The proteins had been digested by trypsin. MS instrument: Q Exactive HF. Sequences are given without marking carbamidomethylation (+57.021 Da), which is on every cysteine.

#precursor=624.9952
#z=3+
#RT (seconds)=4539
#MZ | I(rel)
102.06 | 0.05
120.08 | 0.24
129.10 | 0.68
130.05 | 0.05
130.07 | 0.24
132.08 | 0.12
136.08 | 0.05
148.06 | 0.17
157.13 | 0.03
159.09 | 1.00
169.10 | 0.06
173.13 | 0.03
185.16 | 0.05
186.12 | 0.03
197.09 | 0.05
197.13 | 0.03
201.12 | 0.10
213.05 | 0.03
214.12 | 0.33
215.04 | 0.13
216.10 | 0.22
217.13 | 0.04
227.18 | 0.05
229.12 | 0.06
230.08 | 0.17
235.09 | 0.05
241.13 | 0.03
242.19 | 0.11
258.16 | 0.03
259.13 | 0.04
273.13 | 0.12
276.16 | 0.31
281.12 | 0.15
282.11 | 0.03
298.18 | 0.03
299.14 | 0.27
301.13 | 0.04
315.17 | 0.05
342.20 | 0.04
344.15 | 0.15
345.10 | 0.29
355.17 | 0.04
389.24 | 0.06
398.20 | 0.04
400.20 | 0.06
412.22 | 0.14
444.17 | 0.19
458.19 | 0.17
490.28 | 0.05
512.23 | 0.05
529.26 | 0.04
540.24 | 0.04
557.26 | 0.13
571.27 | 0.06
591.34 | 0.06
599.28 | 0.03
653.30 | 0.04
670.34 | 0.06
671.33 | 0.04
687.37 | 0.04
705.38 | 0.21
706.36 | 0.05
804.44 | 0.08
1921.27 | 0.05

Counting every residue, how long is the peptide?
It has 16 residues.

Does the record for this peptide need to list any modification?
Nope.

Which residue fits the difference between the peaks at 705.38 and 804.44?
A gap of 99.06 fits valine (V), residue mass 99.07.

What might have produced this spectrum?
VNDDIIVNWVNTTLKE 99%

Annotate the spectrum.
102.06: imm(E)
130.05: y1-18
130.07: y2-17^2
148.06: y1
159.09: imm(W)
186.12: a2
197.09: b2-17
201.12: DI-28 internal
214.12: b2
216.10: NT internal
227.18: II internal
229.12: DI internal
230.08: ND internal
242.19: LK internal
259.13: y2-17
273.13: NW-28 internal
276.16: y2
301.13: NW internal
315.17: VNT internal
342.20: DII internal
344.15: DDI internal
345.10: NDD internal
389.24: y3
400.20: VNW internal
444.17: b4
458.19: NDDI internal
490.28: y4
529.26: a5
540.24: b5-17
557.26: b5
591.34: y5
670.34: b6
687.37: y6-18
705.38: y6
804.44: y7

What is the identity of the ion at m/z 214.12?
m/z 214.12, ion b2, the first 2 residues (VN), charge 1+.

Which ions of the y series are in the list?
y1, y2, y3, y4, y5, y6 and y7.

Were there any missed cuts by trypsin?
Yes, 1: after K15.

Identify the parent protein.
Plastin-2 (Lcp1, Q61233), residues 516 to 531.